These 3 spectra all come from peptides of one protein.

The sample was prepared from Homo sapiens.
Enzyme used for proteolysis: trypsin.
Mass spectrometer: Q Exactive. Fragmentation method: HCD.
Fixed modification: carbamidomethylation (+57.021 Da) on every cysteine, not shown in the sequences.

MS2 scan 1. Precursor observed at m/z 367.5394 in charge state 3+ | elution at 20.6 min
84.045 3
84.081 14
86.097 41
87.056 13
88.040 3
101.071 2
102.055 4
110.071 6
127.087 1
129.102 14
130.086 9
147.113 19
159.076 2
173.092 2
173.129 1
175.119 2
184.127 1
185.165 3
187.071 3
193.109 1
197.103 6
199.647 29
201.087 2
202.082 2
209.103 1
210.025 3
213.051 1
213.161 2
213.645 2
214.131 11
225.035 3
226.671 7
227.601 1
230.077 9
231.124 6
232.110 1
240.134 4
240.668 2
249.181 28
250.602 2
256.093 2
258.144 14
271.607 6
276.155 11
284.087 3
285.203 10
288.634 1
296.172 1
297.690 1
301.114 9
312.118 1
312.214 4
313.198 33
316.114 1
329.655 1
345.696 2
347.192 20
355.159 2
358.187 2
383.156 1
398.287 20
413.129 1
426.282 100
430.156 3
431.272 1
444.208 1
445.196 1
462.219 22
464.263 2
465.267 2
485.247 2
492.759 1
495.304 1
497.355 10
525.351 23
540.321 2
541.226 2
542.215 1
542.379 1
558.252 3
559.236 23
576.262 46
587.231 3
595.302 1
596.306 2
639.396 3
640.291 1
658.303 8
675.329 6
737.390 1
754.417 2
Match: GRVLVNDAQ(deam)K (near certain, 99%)
Matched peaks: 84.081 = Imm-K-NH3 | 86.097 = Imm-L/I | 87.056 = Imm-N | 88.040 = Imm-D | 129.102 = y1-H2O | 130.086 = y1-NH3 | 147.113 = y1 | 159.076 = internal-DA-CO | 173.092 = internal-AQ(deam)-CO | 185.165 = internal-VL-CO | 187.071 = internal-DA | 197.103 = b2-NH3 | 201.087 = internal-AQ(deam) | 202.082 = internal-ND-CO | 213.161 = internal-VL | 213.645 = b4²⁺ | 214.131 = b2 | 230.077 = internal-ND | 258.144 = y2-H2O | 276.155 = y2 | 285.203 = a3 | 288.634 = y5²⁺ | 296.172 = b3-NH3 | 301.114 = internal-NDA | 313.198 = b3 | 316.114 = internal-DAQ(deam) | 329.655 = y6-NH3²⁺ | 347.192 = y3 | 398.287 = a4 | 426.282 = b4 | 430.156 = internal-NDAQ(deam) | 444.208 = y4-H2O | 445.196 = y4-NH3 | 462.219 = y4 | 497.355 = a5 | 525.351 = b5 | 558.252 = y5-H2O | 559.236 = y5-NH3 | 576.262 = y5 | 639.396 = b6 | 658.303 = y6-NH3 | 675.329 = y6 | 737.390 = b7-NH3 | 754.417 = b7

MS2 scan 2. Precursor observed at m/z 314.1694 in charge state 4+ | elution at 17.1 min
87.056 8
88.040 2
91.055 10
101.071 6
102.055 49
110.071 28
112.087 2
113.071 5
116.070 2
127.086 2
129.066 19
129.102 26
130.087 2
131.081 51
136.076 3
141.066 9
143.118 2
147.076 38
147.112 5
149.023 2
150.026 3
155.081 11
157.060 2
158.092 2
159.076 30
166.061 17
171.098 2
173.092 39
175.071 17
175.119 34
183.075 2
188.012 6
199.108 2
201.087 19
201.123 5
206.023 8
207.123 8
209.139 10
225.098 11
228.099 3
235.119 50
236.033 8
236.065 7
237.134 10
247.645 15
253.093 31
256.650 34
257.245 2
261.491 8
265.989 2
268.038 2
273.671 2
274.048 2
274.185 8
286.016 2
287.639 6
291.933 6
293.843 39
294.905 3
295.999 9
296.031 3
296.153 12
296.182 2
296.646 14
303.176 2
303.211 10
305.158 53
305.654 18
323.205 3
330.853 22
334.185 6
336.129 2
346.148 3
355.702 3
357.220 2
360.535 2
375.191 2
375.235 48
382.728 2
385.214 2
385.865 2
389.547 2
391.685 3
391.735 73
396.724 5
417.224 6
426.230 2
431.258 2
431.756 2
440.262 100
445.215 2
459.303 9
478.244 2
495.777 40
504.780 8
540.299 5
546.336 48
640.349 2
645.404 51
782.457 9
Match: SSAEPHVSGVKR (near certain, 99%)
Matched peaks: 102.055 = Imm-E | 110.071 = Imm-H | 112.087 = Imm-R-NH3 | 131.081 = internal-SA-CO | 141.066 = internal-SA-H2O | 147.076 = a2 | 157.060 = b2-H2O | 158.092 = y1-NH3 | 159.076 = internal-SA | 173.092 = internal-AE-CO | 175.071 = b2 | 175.119 = y1 | 183.075 = internal-AE-H2O | 201.087 = internal-AE | 207.123 = internal-PH-CO | 209.139 = internal-HV-CO | 228.099 = b3-H2O | 235.119 = internal-PH | 237.134 = internal-HV | 261.491 = y7³⁺ | 273.671 = y5²⁺ | 293.843 = y8³⁺ | 303.211 = y2 | 323.205 = y6²⁺ | 334.185 = internal-PHV | 360.535 = y10³⁺ | 382.728 = y7-H2O²⁺ | 389.547 = y11³⁺ | 391.735 = y7²⁺ | 431.258 = y8-H2O²⁺ | 431.756 = y8-H2O²⁺ iso1 | 440.262 = y8²⁺ | 459.303 = y4 | 495.777 = y9-H2O²⁺ | 504.780 = y9²⁺ | 540.299 = y10²⁺ | 546.336 = y5 | 645.404 = y6 | 782.457 = y7

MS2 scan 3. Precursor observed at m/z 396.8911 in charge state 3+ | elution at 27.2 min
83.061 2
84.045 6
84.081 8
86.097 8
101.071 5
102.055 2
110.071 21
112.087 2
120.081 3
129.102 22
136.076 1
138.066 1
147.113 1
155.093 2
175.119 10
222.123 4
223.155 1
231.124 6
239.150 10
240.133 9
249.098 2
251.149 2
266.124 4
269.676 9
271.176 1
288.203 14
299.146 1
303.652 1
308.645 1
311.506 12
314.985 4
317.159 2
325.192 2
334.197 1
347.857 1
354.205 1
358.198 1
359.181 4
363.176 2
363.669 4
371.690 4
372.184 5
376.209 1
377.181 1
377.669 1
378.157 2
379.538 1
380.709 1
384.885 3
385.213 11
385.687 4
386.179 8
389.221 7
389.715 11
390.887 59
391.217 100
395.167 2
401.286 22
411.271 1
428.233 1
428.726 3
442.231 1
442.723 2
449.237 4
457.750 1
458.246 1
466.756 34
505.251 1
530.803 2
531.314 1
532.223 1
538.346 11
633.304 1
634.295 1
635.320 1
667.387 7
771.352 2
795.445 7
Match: QKHQEHILR (near certain, 99%)
Matched peaks: 84.045 = Imm-E-H2O | 84.081 = Imm-K-NH3 | 86.097 = Imm-L/I | 101.071 = a1 | 102.055 = Imm-E | 110.071 = Imm-H | 112.087 = Imm-R-NH3 | 120.081 = b2-H2O²⁺ | 175.119 = y1 | 223.155 = internal-HI-CO | 239.150 = b2-H2O | 240.133 = b2-NH3 | 251.149 = internal-HI | 266.124 = internal-HQ | 269.676 = y4²⁺ | 271.176 = y2-NH3 | 288.203 = y2 | 311.506 = y7³⁺ | 317.159 = b5-H2O²⁺ | 325.192 = y5-H2O²⁺ | 334.197 = y5²⁺ | 354.205 = y8³⁺ | 376.209 = b3-H2O | 385.687 = b6-H2O²⁺ | 386.179 = b6-NH3²⁺ | 389.221 = y6-H2O²⁺ | 389.715 = y6-NH3²⁺ | 390.887 = precursor-H2O³⁺ | 391.217 = precursor-NH3³⁺ | 395.167 = internal-HQE | 401.286 = y3 | 442.231 = b7-H2O²⁺ | 442.723 = b7-NH3²⁺ | 457.750 = y7-H2O²⁺ | 458.246 = y7-NH3²⁺ | 466.756 = y7²⁺ | 505.251 = b4-NH3 | 530.803 = y8²⁺ | 532.223 = internal-HQEH | 538.346 = y4 | 633.304 = b5-H2O | 634.295 = b5-NH3 | 667.387 = y5 | 771.352 = b6-NH3 | 795.445 = y6

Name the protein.
Transcription intermediary factor 1-beta (TRIM28, Q13263).

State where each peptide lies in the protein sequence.
GRVLVNDAQK (310-319), QKHQEHILR (339-347), SSAEPHVSGVKR (459-470).

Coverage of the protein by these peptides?
Coverage 4% (31/835 residues).